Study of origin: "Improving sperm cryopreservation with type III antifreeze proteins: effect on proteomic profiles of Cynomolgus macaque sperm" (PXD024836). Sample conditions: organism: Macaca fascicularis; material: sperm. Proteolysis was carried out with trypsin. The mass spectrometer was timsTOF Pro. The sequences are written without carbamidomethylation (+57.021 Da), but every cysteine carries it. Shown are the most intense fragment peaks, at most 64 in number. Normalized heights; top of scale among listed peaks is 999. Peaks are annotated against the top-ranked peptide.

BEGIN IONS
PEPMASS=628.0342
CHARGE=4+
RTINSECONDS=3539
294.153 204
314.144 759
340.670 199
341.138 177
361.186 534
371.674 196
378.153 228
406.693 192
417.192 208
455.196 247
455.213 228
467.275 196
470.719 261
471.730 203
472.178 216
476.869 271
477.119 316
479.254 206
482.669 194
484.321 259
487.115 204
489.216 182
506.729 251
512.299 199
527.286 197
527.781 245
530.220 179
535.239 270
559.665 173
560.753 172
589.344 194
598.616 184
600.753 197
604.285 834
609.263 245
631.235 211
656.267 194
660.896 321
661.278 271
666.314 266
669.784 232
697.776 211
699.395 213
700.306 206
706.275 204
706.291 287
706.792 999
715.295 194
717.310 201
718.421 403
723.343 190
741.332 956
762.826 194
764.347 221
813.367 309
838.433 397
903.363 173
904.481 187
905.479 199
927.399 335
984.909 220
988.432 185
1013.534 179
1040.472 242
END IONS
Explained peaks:
| m/z | ion |
|---|---|
| 604.285 | y4 |
| 741.332 | y5 +H |
| 406.693 | y6++ +A |
| 927.399 | y7 +D |
| 1040.472 | y8 +L |
| 600.753 | y9++ +C |
| 706.291 | y11++ +N(-nh3)N |
| 762.826 | y12++ +I |
| 700.306 | y17+++ |
| 512.299 | b5 |
| 838.433 | b8 +DPN |
| 723.343 | y5-H2O |
| 455.196 | y7-H2O++ |
| 697.776 | y11-NH3++ |
| 417.192 | internal SITD |
Proposed peptide: IPSITDPNFIN(-nh3)NCLDAHNEWR - 0.35 or IPSITDPNFINN(-nh3)CLDAHNEWR - 0.35 or none of these - 0.30